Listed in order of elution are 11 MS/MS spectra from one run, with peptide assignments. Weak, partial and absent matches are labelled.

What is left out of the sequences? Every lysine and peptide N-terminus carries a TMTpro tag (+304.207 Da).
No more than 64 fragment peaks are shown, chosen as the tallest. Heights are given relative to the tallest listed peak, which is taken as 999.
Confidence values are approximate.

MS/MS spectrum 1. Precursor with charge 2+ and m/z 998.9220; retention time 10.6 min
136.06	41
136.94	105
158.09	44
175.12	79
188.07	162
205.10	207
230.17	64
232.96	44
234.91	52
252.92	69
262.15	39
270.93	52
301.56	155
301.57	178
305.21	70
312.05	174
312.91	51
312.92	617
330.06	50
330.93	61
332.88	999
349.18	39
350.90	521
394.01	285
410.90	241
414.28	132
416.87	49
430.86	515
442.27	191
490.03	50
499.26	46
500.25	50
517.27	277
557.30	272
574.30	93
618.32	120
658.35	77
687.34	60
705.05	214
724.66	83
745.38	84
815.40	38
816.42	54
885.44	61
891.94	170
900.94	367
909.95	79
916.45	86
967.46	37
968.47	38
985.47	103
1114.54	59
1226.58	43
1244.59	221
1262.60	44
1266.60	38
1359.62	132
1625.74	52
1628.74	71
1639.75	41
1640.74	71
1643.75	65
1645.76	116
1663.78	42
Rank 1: HDTSAS(+79.97)TQS(+79.97)TPASSR [fairly confident]; alternatively HDTSAS(+79.97)TQST(+79.97)PASSR [doubtful]
The peaks do not settle the modification site.
PTMs: phosphorylation on S6 and phosphorylation on S9
Elemental formula: C67[13C]7H124N22[15N]2O36P2
Calculated monoisotopic mass: 1995.8261 Da
Matched intensity: 21%
Species: Mus musculus
Order taken from the database: S6-S9, P11-A12
Labelled peaks, taking the likeliest candidate: 158.09: y1-NH3; 175.12: y1; 262.15: y2; 305.21: cleaved tag; 349.18: y3; 414.28: a1; 442.27: b1; 499.26: y5-H2O; 500.25: y5-NH3; 517.27: y5; 557.30: b2; 618.32: y6; 658.35: b3; 687.34: y7-H3PO4; 745.38: b4; 815.40: y8-H3PO4; 816.42: b5; 885.44: b6-H3PO4; 916.45: y9-H3PO4; 1114.54: b8-H3PO4

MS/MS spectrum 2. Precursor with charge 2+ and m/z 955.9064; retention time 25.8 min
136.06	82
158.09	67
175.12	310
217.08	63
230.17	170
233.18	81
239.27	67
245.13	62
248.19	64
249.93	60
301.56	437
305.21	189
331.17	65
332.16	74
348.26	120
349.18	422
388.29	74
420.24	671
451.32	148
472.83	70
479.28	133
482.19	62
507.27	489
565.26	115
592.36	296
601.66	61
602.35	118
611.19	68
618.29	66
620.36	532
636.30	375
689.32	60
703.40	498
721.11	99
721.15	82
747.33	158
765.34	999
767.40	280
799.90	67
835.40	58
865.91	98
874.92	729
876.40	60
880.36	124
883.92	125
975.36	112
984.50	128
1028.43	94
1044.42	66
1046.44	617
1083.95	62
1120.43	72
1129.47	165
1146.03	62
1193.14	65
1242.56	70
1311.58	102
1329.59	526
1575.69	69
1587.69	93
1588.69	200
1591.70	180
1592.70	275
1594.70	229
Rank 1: DSLM(+15.99)PS(+79.97)DEASESSR [confident]
PTMs: oxidation on M4 and phosphorylation on S6
Elemental formula: C66[13C]7H121N18[15N]2O35PS
Calculated monoisotopic mass: 1909.7937 Da
Matched intensity: 55%
Species: Mus musculus
Order taken from the database: P5-S6, S10-E11
Labelled peaks: 158.09: y1-NH3; 175.12: y1; 217.08: internal SE; 245.13: y2-NH3; 305.21: cleaved tag; 331.17: y3-H2O; 332.16: y3-NH3; 349.18: y3; 420.24: b1; 479.28: a2; 507.27: b2; 565.26: y5; 592.36: a3; 602.35: b3-H2O; 618.29: y6-H2O; 620.36: b3; 636.30: y6; 703.40: b4-CH4SO; 747.33: y7-H2O; 765.34: y7; 767.40: b4; 880.36: y8; 1046.44: y10-H3PO4

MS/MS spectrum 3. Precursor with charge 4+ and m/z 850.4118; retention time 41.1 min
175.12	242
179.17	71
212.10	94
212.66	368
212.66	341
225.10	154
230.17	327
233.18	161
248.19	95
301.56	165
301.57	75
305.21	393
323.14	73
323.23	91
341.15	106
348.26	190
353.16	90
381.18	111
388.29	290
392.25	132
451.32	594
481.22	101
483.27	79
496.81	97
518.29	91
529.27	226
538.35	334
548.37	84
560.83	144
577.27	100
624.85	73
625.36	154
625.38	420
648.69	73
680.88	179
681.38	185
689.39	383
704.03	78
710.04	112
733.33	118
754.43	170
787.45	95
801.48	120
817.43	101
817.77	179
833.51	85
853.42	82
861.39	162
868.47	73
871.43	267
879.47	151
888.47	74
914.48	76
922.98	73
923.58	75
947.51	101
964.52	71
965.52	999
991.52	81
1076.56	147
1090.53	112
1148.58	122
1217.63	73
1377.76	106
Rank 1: GKES(+79.97)QEQPVSDS(+79.97)HQQPNESSK [leaning]; alternatively GKES(+79.97)QEQPVS(+79.97)DSHQQPNESSK [doubtful]
The peaks do not settle the modification site.
Species: Mus musculus
Labelled peaks, taking the likeliest candidate: 305.21: cleaved tag; 323.14: internal PNE-H2O; 341.15: internal PNE; 451.32: y1; 483.27: y6^2; 496.81: b4-H3PO4^2; 538.35: y2; 560.83: b5-H3PO4^2; 625.36: b6-H3PO4^2; 625.38: y3; 689.39: b7-H3PO4^2; 754.43: y4; 787.45: b9-H3PO4^2; 868.47: y5; 888.47: b11-H3PO4^2; 923.58: b3; 947.51: y6-H2O; 965.52: y6; 1076.56: y7-NH3; 1377.76: b7-H3PO4

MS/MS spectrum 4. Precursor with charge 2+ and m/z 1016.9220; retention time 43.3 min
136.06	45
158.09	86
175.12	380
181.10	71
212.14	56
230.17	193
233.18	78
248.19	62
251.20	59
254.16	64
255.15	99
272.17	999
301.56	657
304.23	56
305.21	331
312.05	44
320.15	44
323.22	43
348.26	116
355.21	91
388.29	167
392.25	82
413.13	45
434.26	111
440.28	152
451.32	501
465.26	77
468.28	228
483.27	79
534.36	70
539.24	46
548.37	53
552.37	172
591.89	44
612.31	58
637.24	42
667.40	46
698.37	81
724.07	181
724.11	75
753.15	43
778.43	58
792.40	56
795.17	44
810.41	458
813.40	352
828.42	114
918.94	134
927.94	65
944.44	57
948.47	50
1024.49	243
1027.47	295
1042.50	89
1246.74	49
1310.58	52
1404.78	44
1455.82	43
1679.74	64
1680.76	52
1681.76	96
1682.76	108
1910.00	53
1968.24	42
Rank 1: YTEDMT(+79.97)PTEQT(+79.97)PR [confident]
PTMs: phosphorylation on T6 and phosphorylation on T11
Elemental formula: C73[13C]7H128N18[15N]2O35P2S
Calculated monoisotopic mass: 2031.8222 Da
Matched intensity: 45%
Species: Mus musculus
Order taken from the database: T2-E3, T6-T11
Labelled peaks: 158.09: y1-NH3; 175.12: y1; 254.16: y2-H2O; 255.15: y2-NH3; 272.17: y2; 305.21: cleaved tag; 355.21: y3-H3PO4; 440.28: a1; 468.28: b1; 483.27: y4-H3PO4; 612.31: y5-H3PO4; 698.37: b3; 810.41: y7-H3PO4; 813.40: b4; 944.44: b5; 1027.47: b6-H3PO4

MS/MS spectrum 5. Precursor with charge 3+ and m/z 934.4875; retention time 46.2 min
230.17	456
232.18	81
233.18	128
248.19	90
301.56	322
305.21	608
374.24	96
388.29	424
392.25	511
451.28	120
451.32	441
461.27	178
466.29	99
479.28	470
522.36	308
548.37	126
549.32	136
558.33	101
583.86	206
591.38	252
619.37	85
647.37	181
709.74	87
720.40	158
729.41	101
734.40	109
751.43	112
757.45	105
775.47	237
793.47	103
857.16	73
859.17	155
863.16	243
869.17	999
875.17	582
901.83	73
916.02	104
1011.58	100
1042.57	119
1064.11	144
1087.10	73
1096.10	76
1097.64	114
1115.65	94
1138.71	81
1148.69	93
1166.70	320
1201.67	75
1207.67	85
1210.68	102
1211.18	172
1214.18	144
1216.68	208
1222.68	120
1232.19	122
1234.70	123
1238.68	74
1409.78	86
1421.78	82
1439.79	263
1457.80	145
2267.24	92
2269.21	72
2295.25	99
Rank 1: SSPASKPGS(+79.97)TPSRPSS(+79.97)AK [tentative]; alternatively SSPASKPGST(+79.97)PSRPSS(+79.97)AK [doubtful]; alternatively SSPASKPGS(+79.97)TPSRPS(+79.97)SAK [doubtful]
The peaks do not settle the modification site.
Species: Mus musculus
Labelled peaks, taking the likeliest candidate: 305.21: cleaved tag; 392.25: b1; 451.28: a2; 451.32: y1; 461.27: b2-H2O; 466.29: y6-H3PO4^2; 479.28: b2; 522.36: y2; 583.86: b6^2; 591.38: y3-H3PO4; 619.37: a4; 647.37: b4; 734.40: b5; 775.47: y5-H3PO4; 901.83: prec-H3PO4^3; 916.02: b13-H3PO4^2; 1115.65: y8-H3PO4; 1138.71: a6; 1148.69: b6-H2O; 1166.70: b6

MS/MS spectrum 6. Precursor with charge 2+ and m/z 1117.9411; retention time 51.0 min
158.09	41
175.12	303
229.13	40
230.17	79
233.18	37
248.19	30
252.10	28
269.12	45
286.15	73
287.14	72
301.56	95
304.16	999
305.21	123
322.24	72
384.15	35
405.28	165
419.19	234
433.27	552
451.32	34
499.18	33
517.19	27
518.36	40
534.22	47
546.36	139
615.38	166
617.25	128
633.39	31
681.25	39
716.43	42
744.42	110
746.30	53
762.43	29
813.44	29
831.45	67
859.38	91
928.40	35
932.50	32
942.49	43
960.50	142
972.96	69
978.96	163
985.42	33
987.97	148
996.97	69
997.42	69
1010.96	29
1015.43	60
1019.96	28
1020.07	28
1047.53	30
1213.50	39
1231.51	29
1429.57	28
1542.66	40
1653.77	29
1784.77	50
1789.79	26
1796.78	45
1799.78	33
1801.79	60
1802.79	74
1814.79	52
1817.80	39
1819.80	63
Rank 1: QLSES(+79.97)ESS(+79.97)LEM(+15.99)DDER [fairly confident]; alternatively QLSESES(+79.97)S(+79.97)LEM(+15.99)DDER [doubtful]
The peaks do not settle the modification site.
PTMs: phosphorylation on S5, phosphorylation on S8 and oxidation on M11
Elemental formula: C76[13C]7H138N20[15N]2O43P2S
Calculated monoisotopic mass: 2233.8660 Da
Matched intensity: 65%
Species: Mus musculus
Order taken from the database: S5-E10
Labelled peaks, taking the likeliest candidate: 158.09: y1-NH3; 175.12: y1; 286.15: y2-H2O; 287.14: y2-NH3; 304.16: y2; 305.21: cleaved tag; 405.28: a1; 419.19: y3; 433.27: b1; 517.19: y4-NH3; 518.36: a2; 534.22: y4; 546.36: b2; 615.38: b3-H2O; 617.25: y5-CH4SO; 633.39: b3; 681.25: y5; 744.42: b4-H2O; 746.30: y6-CH4SO; 762.43: b4; 831.45: b5-H3PO4; 859.38: y7-CH4SO; 960.50: b6-H3PO4; 1047.53: b7-H3PO4

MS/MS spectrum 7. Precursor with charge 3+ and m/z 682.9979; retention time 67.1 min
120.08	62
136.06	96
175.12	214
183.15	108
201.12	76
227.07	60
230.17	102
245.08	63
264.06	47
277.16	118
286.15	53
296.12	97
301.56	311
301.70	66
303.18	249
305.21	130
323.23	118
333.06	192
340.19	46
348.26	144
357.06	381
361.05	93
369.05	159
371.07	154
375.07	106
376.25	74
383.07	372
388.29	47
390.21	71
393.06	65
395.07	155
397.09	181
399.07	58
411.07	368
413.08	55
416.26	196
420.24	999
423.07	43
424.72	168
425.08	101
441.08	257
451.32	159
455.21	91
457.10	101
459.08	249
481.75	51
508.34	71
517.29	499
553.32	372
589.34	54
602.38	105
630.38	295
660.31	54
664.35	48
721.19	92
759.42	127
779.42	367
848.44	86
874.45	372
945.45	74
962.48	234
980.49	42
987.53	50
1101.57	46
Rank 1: DPIEDINS(+79.97)PEHIQR [confident]
PTMs: phosphorylation on S8
Elemental formula: C78[13C]7H137N22[15N]2O32P
Calculated monoisotopic mass: 2045.9744 Da
Matched intensity: 51%
Species: Mus musculus
Order taken from the database: P9-E10
Labelled peaks: 175.12: y1; 227.07: internal ED-H2O; 245.08: internal ED; 277.16: y4^2; 286.15: y2-NH3; 303.18: y2; 305.21: cleaved tag; 340.19: internal PIE; 390.21: y6^2; 416.26: y3; 420.24: b1; 424.72: y7-H3PO4^2; 455.21: internal PIED; 481.75: y8-H3PO4^2; 517.29: b2; 553.32: y4; 602.38: a3; 630.38: b3; 664.35: y5-H2O; 759.42: b4; 779.42: y6; 848.44: y7-H3PO4; 874.45: b5; 962.48: y8-H3PO4; 987.53: b6; 1101.57: b7

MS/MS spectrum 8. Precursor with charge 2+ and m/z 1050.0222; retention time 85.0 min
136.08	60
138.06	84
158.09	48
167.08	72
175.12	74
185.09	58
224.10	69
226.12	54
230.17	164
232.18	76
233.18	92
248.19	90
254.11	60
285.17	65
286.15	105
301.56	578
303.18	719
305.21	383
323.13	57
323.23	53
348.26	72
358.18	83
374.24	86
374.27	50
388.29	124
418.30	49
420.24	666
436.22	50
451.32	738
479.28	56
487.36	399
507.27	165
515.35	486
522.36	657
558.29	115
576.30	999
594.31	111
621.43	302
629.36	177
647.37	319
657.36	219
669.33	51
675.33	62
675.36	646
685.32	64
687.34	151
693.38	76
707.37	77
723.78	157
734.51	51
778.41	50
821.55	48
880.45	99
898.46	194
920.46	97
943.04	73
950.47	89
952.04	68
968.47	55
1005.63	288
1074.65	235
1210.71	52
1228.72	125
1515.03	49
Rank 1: DSS(+79.97)VPGS(+79.97)PSSIVAK [confident]
PTMs: phosphorylation on S3 and phosphorylation on S7
Elemental formula: C72[13C]14H147N17[15N]4O34P2
Calculated monoisotopic mass: 2098.0246 Da
Matched intensity: 47%
Species: Mus musculus
Order taken from the database: S3-S7, P8-S9
Labelled peaks: 167.08: internal PS-H2O; 185.09: internal PS; 305.21: cleaved tag; 420.24: b1; 451.32: y1; 479.28: a2; 507.27: b2; 522.36: y2; 576.30: b3-H3PO4; 621.43: y3; 675.36: b4-H3PO4; 734.51: y4; 821.55: y5; 1005.63: y7; 1074.65: y8-H3PO4; 1228.72: y10-H3PO4

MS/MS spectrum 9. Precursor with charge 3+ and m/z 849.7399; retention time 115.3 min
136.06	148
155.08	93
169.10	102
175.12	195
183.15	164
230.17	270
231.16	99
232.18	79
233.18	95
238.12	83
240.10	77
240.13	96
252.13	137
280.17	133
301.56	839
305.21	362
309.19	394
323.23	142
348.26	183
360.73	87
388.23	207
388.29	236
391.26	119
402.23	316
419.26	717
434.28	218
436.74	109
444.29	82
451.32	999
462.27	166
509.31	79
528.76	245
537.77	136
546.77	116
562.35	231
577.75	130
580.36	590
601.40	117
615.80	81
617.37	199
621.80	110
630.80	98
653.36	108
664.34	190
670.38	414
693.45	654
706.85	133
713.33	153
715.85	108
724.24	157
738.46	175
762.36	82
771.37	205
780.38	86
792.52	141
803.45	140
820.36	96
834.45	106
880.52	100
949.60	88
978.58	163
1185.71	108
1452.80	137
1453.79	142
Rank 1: RSS(+79.97)WSS(+79.97)DEGIGEVLEK [tentative]; alternatively RSS(+79.97)WS(+79.97)SDEGIGEVLEK [doubtful]; alternatively RS(+79.97)SWSS(+79.97)DEGIGEVLEK [doubtful]; alternatively RS(+79.97)SWS(+79.97)SDEGIGEVLEK [doubtful]
The peaks do not settle the modification site.
Species: Mus musculus
Labelled peaks, taking the likeliest candidate: 231.16: b1^2; 305.21: cleaved tag; 309.19: b3-H3PO4^2; 402.23: b4-H3PO4^2; 451.32: y1; 562.35: y2-H2O; 580.36: y2; 617.37: b3-H3PO4; 693.45: y3; 771.37: y11-H2O^2; 780.38: y11^2; 792.52: y4; 803.45: b4-H3PO4; 978.58: y6

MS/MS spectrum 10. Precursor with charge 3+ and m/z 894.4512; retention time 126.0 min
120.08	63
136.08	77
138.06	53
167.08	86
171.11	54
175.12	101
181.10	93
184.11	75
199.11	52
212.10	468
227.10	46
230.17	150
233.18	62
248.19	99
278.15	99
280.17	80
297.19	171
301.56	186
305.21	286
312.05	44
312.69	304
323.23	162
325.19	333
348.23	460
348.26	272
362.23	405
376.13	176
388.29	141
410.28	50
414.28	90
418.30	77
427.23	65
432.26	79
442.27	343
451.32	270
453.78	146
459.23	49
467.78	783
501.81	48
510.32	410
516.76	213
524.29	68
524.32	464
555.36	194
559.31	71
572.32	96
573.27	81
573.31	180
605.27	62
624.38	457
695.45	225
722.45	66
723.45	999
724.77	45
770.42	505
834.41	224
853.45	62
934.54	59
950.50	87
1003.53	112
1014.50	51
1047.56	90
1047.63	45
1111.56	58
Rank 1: HLS(+79.97)VPNIIITPPT(+79.97)PTGM(+15.99)GLSR [fairly confident]
PTMs: phosphorylation on S3, phosphorylation on T13 and oxidation on M17
Elemental formula: C106[13C]7H192N28[15N]2O38P2S
Calculated monoisotopic mass: 2680.3385 Da
Matched intensity: 64%
Order taken from the database: S3-N6, I8-T10, P11-T13, P14-M17, G18-S20
Labelled peaks: 171.11: internal GL; 175.12: y1; 181.10: internal TP-H2O; 184.11: internal PN-CO; 199.11: internal TP; 212.10: internal PN; 305.21: cleaved tag; 312.69: b3-H3PO4^2; 325.19: internal PNI; 362.23: b4-H3PO4^2; 376.13: internal PPT(+79.97); 414.28: a1; 432.26: y4; 442.27: b1; 459.23: y9-H3PO4^2; 467.78: b6-H3PO4^2; 516.76: b6^2; 524.32: b7-H3PO4^2; 555.36: b2; 572.32: y6-CH4SO; 573.27: y11-CH4SO^2; 573.31: b7^2; 605.27: y11^2; 624.38: b3-H3PO4; 723.45: b4-H3PO4; 770.42: y8-CH4SO; 834.41: y8; 934.54: b6-H3PO4; 1014.50: b6-H2O; 1047.63: b7-H3PO4; 1111.56: y11-H3PO4

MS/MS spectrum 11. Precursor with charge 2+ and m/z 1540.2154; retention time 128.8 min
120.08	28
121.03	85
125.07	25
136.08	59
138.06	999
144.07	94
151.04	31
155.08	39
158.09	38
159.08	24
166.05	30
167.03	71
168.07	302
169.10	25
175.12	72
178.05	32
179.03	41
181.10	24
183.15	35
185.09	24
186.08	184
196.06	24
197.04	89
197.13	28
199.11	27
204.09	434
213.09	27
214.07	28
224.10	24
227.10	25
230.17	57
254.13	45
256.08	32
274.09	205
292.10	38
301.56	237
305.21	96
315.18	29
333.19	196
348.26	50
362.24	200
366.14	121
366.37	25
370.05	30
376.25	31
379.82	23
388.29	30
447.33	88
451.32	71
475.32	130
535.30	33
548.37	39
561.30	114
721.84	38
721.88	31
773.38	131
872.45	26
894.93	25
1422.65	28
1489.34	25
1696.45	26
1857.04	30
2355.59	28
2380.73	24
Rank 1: GLPSNNS(+79.97)LDFLDEEYEVPDLDGTR [tentative]; alternatively GLPS(+79.97)NNSLDFLDEEYEVPDLDGTR [doubtful]
The peaks do not settle the modification site.
Labelled peaks, taking the likeliest candidate: 120.08: Imm-F; 136.08: Imm-Y; 158.09: y1-NH3; 175.12: y1; 305.21: cleaved tag; 315.18: y3-H2O; 333.19: y3; 362.24: b1; 447.33: a2; 475.32: b2; 561.30: y5; 773.38: y7; 872.45: y8; 1422.65: y12

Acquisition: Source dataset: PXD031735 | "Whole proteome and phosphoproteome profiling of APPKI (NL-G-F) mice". The sample was taken from Mus musculus. The sample: material: brain. The protease used was trypsin. Fragmentation by HCD; spectra measured on Q Exactive HF.